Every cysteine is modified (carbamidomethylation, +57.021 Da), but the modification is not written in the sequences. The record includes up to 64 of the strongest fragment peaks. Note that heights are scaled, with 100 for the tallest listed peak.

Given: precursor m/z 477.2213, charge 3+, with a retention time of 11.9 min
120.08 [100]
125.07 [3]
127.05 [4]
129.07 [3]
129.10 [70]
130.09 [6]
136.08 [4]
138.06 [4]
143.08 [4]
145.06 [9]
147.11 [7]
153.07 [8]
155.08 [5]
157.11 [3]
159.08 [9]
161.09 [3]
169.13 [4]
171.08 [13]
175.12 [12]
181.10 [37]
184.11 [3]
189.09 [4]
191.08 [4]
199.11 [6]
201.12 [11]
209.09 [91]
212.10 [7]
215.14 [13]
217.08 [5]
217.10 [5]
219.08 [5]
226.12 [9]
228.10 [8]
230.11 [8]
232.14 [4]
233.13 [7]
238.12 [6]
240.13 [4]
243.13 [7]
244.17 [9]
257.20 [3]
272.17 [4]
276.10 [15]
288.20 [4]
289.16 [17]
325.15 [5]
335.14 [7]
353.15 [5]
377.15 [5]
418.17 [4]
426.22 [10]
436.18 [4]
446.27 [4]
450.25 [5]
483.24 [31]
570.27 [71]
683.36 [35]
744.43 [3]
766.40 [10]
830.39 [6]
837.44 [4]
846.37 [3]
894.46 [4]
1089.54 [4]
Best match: EPGSTGAM[+15.9949]ISGHGGR
Estimated confidence: 99%
Other candidates: none in contention
Precursor error: +0.3 ppm; Backbone bonds with an ion: 8 of 14; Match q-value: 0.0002; Precursor neutral mass: 1428.642 Da
Fragment annotation: 157.11 [y1-H2O], 175.12 [y1], 199.11 [a2], 209.09 [b2-H2O], 212.10 [internal TGA-H2O], 230.11 [internal TGA], 232.14 [y2], 276.10 [internal GAM[+15.9949]], 289.16 [y3], 353.15 [b4-H2O], 377.15 [internal TGAM[+15.9949]], 426.22 [y4], 483.24 [y5], 570.27 [y6], 683.36 [y7], 766.40 [y8-CH4SO], 830.39 [y8], 837.44 [y9-CH4SO], 894.46 [y10-CH4SO]

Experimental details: Digestion of the proteins employed trypsin. The peptide ions were fragmented by HCD; the mass spectrometer was Q Exactive HF.